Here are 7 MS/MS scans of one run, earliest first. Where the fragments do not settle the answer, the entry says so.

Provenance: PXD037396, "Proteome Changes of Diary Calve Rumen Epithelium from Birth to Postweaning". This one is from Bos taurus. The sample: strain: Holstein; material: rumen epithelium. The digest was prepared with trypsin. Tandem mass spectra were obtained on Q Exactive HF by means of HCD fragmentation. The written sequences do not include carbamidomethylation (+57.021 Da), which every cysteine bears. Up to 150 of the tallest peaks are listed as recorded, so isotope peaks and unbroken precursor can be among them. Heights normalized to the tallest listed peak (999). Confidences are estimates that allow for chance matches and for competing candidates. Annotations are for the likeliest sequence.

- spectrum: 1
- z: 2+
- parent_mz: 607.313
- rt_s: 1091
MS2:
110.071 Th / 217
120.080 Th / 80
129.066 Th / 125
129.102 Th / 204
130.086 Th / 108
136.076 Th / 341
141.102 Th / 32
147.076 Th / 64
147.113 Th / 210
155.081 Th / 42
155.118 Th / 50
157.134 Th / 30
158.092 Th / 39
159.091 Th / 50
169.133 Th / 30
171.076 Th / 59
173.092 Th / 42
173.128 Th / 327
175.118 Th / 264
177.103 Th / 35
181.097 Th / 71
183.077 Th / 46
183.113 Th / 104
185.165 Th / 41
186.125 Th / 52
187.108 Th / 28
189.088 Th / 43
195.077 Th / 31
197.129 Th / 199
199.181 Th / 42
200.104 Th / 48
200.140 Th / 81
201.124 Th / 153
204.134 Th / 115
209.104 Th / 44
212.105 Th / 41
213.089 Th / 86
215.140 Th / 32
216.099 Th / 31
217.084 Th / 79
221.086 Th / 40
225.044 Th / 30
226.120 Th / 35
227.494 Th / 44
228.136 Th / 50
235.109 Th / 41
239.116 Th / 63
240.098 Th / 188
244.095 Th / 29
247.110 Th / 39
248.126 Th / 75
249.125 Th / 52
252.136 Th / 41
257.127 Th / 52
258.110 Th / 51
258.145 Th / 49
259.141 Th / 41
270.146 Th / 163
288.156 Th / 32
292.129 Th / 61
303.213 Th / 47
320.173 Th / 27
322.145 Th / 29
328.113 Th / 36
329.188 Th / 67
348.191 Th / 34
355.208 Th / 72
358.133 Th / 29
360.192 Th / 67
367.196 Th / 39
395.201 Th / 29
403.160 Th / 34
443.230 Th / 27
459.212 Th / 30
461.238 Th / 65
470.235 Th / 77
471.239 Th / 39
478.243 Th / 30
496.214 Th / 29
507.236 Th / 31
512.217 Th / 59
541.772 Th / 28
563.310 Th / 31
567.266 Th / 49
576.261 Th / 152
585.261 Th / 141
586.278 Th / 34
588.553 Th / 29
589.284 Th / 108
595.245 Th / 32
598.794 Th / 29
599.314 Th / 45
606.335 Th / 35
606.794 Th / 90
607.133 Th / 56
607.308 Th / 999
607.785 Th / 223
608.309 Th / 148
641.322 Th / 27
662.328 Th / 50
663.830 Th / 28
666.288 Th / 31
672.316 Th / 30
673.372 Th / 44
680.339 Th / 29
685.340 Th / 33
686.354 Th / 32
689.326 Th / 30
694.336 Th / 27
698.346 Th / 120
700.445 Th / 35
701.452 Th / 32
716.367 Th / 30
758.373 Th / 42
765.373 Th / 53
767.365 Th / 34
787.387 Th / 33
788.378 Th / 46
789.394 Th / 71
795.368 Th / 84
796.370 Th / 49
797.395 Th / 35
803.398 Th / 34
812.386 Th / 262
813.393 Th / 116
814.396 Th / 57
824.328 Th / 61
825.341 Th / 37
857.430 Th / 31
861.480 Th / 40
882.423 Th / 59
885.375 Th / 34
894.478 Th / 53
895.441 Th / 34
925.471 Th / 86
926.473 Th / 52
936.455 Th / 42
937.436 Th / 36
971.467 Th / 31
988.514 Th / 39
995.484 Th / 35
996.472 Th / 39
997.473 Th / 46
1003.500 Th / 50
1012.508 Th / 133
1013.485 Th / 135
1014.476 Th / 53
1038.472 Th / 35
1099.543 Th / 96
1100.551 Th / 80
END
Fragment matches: none
Best candidate: no confident match

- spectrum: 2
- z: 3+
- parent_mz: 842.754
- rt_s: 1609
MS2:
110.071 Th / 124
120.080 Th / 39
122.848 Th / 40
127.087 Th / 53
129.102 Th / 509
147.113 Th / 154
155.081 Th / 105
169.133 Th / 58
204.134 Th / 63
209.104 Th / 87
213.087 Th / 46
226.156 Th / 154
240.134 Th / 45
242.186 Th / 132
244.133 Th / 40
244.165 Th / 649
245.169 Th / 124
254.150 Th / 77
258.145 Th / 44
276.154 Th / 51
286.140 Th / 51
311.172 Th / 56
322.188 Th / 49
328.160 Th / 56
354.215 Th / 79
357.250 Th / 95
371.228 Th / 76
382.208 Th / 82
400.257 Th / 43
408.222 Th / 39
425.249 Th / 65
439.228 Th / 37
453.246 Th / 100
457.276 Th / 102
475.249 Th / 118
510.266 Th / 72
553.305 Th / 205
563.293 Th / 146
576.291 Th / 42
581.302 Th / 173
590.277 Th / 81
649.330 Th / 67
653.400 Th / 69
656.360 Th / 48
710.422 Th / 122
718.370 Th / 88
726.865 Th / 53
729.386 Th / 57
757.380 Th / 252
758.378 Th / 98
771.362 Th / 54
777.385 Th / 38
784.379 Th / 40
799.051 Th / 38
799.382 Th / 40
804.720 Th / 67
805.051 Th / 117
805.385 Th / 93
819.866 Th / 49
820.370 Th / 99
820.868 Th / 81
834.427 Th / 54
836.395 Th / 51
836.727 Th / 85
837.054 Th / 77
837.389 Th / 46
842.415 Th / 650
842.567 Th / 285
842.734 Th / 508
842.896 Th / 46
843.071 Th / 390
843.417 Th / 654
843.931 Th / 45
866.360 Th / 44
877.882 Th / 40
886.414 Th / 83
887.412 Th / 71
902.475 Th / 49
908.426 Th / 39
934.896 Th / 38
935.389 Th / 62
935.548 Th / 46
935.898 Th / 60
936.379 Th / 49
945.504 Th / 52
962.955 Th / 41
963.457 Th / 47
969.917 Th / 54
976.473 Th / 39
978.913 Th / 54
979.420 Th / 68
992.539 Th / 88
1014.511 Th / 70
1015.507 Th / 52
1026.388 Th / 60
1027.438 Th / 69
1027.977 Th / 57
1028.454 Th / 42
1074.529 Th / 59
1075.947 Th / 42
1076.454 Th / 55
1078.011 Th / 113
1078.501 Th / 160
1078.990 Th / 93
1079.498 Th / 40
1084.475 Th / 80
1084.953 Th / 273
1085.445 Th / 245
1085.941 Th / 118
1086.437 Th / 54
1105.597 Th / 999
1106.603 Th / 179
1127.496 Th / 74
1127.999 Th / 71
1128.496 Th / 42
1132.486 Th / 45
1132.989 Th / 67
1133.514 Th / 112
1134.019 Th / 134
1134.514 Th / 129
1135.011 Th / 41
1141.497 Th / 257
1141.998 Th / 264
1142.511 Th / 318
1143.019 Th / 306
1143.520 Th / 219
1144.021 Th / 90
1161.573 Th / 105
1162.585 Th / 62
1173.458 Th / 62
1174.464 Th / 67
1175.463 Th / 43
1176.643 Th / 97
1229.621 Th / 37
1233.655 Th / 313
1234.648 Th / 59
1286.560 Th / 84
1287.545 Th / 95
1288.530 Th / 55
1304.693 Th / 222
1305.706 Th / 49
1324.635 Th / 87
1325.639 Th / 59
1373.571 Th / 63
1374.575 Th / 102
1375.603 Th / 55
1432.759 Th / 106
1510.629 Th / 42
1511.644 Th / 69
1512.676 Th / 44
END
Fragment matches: none
Best candidate: unassigned

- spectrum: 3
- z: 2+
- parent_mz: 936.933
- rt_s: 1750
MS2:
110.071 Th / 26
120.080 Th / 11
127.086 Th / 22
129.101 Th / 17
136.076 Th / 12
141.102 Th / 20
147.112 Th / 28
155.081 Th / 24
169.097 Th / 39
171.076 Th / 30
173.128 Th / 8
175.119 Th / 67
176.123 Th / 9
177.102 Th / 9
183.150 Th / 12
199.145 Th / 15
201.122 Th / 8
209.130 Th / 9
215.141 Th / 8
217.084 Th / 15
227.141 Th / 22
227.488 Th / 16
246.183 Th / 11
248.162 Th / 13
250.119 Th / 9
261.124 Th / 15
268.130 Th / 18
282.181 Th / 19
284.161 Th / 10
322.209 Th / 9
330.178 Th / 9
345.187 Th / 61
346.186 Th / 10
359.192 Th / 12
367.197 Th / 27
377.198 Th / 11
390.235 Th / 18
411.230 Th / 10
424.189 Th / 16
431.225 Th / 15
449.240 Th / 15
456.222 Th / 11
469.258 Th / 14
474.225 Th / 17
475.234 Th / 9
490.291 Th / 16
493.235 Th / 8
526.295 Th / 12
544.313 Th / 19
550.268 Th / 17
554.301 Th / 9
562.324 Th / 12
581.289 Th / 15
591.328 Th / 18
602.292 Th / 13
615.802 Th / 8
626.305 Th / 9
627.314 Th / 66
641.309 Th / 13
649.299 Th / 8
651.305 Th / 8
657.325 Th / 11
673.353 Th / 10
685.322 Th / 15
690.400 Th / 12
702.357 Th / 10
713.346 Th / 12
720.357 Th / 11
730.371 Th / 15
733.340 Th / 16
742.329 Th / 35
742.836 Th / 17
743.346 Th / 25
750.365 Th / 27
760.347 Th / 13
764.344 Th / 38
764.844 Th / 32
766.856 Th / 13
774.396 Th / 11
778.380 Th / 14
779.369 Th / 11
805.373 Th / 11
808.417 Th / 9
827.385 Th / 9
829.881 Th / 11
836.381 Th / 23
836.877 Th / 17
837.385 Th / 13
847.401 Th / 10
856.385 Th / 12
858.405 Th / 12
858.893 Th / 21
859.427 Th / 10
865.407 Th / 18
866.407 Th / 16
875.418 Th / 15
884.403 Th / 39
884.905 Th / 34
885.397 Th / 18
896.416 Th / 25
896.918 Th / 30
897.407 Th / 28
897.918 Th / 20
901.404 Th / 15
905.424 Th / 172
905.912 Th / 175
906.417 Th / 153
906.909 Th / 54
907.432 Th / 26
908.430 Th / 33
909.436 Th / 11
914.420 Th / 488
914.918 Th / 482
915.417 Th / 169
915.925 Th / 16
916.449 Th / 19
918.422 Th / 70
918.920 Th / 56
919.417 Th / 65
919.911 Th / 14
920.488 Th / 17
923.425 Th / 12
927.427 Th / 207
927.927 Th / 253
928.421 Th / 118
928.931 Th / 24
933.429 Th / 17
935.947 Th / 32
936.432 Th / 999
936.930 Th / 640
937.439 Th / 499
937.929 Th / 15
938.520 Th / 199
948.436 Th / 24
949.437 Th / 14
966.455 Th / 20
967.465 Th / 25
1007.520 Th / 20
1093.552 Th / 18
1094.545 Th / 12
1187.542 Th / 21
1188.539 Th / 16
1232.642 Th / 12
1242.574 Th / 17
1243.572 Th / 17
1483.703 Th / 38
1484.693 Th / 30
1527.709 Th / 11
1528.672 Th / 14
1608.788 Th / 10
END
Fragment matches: none
Best candidate: none found

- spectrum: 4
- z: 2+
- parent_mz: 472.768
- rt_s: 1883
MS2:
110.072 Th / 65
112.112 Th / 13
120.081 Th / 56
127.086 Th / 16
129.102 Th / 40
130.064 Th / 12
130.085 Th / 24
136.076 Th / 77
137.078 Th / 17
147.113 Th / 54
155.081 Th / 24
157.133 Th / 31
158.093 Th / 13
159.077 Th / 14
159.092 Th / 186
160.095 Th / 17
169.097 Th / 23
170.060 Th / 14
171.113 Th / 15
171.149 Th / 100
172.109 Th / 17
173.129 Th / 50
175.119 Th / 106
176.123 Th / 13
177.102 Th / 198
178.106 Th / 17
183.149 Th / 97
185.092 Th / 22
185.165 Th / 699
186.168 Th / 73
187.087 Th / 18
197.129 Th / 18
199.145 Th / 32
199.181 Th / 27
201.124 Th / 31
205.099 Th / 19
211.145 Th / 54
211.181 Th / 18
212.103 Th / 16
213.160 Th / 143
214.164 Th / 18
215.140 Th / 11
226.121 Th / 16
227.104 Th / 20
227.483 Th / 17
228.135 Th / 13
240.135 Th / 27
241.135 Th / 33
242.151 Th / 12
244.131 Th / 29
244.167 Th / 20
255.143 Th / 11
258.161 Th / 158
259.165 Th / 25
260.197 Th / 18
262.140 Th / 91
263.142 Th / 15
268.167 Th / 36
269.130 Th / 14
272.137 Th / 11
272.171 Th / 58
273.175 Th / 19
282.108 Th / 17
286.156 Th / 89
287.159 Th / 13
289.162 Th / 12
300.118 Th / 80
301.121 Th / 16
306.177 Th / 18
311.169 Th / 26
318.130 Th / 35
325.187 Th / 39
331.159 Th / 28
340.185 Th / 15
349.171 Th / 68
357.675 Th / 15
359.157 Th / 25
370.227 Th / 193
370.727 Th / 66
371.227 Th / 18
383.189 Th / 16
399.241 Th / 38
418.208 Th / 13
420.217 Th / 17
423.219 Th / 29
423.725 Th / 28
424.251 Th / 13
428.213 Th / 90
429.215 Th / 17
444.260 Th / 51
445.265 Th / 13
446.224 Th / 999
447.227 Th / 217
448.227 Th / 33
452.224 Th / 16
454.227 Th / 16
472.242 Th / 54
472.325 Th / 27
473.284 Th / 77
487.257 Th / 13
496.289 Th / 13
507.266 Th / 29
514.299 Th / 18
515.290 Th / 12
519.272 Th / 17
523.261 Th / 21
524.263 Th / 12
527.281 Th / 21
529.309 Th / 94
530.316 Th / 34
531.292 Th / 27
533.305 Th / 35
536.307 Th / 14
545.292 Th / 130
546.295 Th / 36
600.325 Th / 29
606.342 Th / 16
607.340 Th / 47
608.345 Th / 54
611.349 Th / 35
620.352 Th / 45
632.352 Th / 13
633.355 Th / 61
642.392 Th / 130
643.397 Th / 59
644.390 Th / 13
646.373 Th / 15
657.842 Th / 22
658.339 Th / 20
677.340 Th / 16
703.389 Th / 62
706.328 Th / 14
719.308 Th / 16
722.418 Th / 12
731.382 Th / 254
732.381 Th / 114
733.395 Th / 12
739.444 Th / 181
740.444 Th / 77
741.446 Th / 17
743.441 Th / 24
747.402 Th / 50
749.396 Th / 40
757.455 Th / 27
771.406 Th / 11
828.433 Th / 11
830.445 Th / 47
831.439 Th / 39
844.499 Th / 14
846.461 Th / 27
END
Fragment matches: y1 +K 147.113, y2 +D 262.140, y3 +S 349.171, y4 +P 446.224, y5 +V 545.292, y7 +VW 830.445, b2 +LV 213.160, b3 +W 399.241, y1-H2O 129.102, y1-NH3 130.085, y2-H2O 244.131, y3-H2O 331.159, y4-H2O 428.213, y5-H2O 527.281, y6-NH3++ 357.675, a2 185.165, int PS 185.092, int VP 197.129, int VW-CO 258.161, int PSD-H2O 282.108, int VW 286.156, int PSD 300.118, Imm-W 159.092, Imm-W isotope 160.095, a2 isotope 186.168, b2 isotope 214.164, int VW-CO isotope 259.165, y2 isotope 263.142, int VW isotope 287.159, int PSD isotope 301.121, y4-H2O isotope 429.215, y4 isotope 447.227, y4 2nd isotope 448.227, y5 isotope 546.295
Best candidate: LVWVPSDK with an M+1 precursor
Confidence: fairly confident
Modifications: none; Bonds covered: 7 of 7

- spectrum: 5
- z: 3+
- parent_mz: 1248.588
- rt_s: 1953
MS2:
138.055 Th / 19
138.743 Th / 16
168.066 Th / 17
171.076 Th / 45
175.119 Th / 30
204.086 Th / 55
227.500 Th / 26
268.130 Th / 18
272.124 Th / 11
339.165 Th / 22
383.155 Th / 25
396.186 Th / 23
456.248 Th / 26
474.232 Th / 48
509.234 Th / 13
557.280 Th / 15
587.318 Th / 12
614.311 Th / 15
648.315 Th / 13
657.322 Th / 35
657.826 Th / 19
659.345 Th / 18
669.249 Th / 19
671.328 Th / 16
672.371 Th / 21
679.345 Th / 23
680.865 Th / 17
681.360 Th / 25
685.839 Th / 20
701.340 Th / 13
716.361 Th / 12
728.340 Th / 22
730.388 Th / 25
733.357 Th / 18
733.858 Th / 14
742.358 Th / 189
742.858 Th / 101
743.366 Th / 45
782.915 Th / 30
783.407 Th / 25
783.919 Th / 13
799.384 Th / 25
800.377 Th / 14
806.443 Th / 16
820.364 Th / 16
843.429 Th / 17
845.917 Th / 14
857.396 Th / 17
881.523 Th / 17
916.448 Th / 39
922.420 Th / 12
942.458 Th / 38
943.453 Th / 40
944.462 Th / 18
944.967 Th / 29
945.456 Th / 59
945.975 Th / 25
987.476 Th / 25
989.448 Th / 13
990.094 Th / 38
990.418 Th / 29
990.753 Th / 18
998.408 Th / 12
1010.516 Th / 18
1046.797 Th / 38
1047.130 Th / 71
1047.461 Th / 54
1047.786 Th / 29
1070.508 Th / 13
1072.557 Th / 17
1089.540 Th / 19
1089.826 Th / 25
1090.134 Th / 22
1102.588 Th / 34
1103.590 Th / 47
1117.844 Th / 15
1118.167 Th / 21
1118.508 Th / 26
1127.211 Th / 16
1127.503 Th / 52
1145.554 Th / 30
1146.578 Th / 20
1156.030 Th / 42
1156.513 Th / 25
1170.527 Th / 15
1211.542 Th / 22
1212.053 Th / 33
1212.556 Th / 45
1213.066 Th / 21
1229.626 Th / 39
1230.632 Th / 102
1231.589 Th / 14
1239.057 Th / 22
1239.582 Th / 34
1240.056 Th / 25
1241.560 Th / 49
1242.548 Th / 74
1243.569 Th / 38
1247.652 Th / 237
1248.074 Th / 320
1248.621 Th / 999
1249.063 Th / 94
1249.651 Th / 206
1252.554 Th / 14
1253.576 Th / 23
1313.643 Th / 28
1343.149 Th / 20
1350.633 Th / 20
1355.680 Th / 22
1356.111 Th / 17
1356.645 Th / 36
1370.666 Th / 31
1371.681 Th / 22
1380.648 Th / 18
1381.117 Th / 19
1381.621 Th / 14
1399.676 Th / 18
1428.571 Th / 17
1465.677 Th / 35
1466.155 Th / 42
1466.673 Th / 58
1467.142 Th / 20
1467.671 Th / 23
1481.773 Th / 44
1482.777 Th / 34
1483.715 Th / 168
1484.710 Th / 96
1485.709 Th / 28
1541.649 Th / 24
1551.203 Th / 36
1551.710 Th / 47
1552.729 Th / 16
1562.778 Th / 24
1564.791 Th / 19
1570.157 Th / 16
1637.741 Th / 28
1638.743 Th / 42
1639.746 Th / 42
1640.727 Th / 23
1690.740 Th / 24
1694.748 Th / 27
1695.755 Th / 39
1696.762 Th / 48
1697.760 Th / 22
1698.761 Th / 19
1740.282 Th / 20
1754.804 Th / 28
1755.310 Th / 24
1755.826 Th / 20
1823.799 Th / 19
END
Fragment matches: none
Best candidate: not identified

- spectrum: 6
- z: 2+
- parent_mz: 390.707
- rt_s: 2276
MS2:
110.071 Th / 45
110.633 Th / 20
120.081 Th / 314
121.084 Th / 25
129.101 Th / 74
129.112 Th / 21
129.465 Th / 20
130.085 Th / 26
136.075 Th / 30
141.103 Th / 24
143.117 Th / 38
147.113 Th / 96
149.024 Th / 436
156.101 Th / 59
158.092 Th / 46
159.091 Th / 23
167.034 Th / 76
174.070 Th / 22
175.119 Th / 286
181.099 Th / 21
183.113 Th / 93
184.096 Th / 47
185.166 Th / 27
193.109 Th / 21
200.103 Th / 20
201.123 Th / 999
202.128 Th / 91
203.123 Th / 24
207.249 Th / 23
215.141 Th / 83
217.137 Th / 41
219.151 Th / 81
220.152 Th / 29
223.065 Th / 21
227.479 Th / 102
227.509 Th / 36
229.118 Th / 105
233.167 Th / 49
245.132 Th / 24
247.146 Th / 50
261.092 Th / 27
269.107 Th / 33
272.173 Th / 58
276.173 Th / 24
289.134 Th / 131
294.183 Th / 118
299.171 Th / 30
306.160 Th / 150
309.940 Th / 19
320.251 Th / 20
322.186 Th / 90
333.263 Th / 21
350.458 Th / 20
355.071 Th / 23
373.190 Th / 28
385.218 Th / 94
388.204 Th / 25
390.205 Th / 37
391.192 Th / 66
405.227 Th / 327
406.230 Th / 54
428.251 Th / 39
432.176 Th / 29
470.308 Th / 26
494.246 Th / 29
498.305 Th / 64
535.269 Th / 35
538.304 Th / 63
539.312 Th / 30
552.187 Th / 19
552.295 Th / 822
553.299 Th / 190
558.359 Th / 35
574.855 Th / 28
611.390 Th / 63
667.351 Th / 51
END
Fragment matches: none
Best candidate: none found

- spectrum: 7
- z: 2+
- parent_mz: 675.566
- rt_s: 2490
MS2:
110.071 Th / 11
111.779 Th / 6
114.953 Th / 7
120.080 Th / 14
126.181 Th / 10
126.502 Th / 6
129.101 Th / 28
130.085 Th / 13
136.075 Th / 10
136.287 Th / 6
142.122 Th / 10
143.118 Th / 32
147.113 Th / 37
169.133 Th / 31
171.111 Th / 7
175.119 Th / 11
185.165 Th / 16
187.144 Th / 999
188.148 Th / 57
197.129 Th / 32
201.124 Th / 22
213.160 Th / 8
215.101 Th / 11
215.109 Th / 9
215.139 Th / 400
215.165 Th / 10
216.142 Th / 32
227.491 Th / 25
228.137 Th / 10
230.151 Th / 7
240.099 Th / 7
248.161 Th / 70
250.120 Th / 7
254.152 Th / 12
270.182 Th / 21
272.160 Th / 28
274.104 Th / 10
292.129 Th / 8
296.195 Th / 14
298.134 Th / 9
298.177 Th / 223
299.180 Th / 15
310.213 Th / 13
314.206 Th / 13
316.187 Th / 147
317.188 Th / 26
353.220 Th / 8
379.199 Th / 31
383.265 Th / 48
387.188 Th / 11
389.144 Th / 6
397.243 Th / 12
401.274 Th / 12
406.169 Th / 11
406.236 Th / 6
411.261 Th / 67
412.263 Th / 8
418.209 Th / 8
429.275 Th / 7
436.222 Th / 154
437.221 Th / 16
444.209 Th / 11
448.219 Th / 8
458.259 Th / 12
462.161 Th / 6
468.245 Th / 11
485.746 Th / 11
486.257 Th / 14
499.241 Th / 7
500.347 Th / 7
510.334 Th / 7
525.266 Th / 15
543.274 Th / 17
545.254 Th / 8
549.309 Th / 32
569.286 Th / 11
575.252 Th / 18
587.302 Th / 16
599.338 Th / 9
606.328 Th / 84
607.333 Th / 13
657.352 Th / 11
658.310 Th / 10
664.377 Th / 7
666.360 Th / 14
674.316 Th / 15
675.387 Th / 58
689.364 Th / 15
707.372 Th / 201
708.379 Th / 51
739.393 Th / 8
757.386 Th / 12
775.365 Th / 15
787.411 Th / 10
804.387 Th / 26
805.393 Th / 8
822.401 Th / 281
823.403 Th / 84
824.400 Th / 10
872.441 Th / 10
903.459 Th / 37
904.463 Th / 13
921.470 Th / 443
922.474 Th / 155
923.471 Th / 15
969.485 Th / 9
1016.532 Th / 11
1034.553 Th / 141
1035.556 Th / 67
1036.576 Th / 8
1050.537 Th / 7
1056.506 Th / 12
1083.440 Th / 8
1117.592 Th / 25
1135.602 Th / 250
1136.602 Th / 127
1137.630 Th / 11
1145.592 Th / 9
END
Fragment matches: none
Best candidate: unassigned
Part of the spectrum fits: TLTIVDTGIGMTK (2+), giving y1 147.113, b2 215.139, y2 248.161, b3 316.187, y3 379.199, y4 436.222, y5 549.309, y6 606.328, y7 707.372, y8 822.401, y9 921.470, y10 1034.553, y11 1135.602